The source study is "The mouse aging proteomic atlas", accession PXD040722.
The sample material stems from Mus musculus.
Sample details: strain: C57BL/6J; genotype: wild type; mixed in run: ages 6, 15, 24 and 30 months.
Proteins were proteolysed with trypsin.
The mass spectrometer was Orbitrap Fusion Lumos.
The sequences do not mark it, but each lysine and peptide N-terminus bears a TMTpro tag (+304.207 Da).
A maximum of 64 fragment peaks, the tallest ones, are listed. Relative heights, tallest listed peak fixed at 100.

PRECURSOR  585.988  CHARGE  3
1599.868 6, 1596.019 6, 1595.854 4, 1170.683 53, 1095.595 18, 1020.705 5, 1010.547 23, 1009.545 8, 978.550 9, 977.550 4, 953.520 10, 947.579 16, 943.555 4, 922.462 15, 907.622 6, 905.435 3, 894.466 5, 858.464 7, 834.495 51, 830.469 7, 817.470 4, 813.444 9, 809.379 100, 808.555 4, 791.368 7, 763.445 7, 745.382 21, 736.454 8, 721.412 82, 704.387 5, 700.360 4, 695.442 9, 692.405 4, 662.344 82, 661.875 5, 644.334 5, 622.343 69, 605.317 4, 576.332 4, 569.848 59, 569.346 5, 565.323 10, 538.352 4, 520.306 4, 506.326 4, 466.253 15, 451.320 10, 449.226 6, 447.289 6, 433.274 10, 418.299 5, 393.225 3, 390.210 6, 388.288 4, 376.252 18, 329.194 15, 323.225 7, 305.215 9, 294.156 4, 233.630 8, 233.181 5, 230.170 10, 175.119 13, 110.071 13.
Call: AGN[+0.9840]NM[+15.9949]LLVGVHGPR 0.70 / AGNN[+0.9840]M[+15.9949]LLVGVHGPR 0.30
Positional isomers that this scan does not fully resolve.
Protein: Filamin-A (Flna, Q8BTM8)
Residues: 2585-2598
Protein's organism: Mus musculus
Observed mass: 1754.942 Da
Peak identities under the best match:
809.379,b5
662.344,b4
721.412,y7
622.343,y6
834.495,y8
745.382,b5-64
376.252,b1
947.579,y9
466.253,y4
329.194,y3
922.462,b6
175.119,y1
110.071,imm H
565.323,y5
433.274,b2
305.215,tag ion
233.630,y4^2
791.368,b5-18
858.464,b6-64
449.226,y4-17
644.334,b4-18
894.466,a6
704.387,y7-17
294.156,internal-GVH
520.306,a3
605.317,y6-17
817.470,y8-17
393.225,internal-VGVH
905.435,b6-17